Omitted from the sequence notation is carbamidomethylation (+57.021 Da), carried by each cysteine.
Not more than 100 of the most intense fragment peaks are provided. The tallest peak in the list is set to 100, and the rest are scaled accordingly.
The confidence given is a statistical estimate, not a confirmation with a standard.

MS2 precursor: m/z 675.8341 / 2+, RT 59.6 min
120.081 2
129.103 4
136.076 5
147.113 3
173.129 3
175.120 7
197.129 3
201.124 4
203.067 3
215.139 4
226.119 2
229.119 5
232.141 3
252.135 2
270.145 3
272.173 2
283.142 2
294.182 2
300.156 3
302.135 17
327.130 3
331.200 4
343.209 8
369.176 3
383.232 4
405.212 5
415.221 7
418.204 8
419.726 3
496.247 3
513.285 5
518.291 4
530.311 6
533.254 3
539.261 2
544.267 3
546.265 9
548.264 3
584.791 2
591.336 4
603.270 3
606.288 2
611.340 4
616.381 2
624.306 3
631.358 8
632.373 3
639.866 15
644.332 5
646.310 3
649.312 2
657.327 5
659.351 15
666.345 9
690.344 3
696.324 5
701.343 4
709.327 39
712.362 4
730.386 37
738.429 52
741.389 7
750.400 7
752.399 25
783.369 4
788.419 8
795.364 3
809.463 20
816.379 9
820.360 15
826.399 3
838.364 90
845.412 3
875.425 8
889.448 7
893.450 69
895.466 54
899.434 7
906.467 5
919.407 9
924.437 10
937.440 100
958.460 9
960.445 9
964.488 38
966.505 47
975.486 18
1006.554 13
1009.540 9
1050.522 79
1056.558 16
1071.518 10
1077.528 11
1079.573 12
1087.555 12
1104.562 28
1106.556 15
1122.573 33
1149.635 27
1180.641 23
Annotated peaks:
  136.076 imm(Y)
  175.120 y1
  201.124 a2
  229.119 b2
  300.156 b3
  369.176 b4-H2O
  513.285 y5-NH3
  530.311 y5
  659.351 y6
  730.386 y7
  893.450 y8
  964.488 y9
Candidate: LDASAYAEQAGVR [0.90]
Modifications: none; Formula: C57H91N17O21; Theoretical neutral mass: 1349.6575 Da; Precursor mass error: -2.9 ppm; Share of listed intensity explained: 15%; From protein: Uncharacterized protein (BN1205_061610, B9Q768); Residues: 448-460; Taxon: Toxoplasma gondii; Measured neutral mass: 1349.654 Da; Order not shown by the fragments: L1-D2, Q9-V12
Apparently also in the isolation window: SDVLVEYQGEGR (2+), giving b2 203.067, y2 232.141, b3 302.135, b4 415.221, y4 418.204, y5 546.265, y6 709.327, y8 937.440, y9 1050.522

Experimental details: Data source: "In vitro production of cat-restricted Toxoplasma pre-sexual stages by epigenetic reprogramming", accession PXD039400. Organisms in this study: Homo sapiens and Toxoplasma gondii RH. Conditions of this sample: strain: RH AP2XII-1 mAID / AP2XI-2 mAID; material: infected human foreskin fibroblast cells; genotype: AP2XII-1 and AP2XI-2 conditional double knockdown (auxin-inducible degron); treatment: indole-3-acetic acid (AP2 depletion); time: 48 h; medium: DMEM with 10% fetal bovine serum. The protease here was trypsin. Run on Q Exactive HF.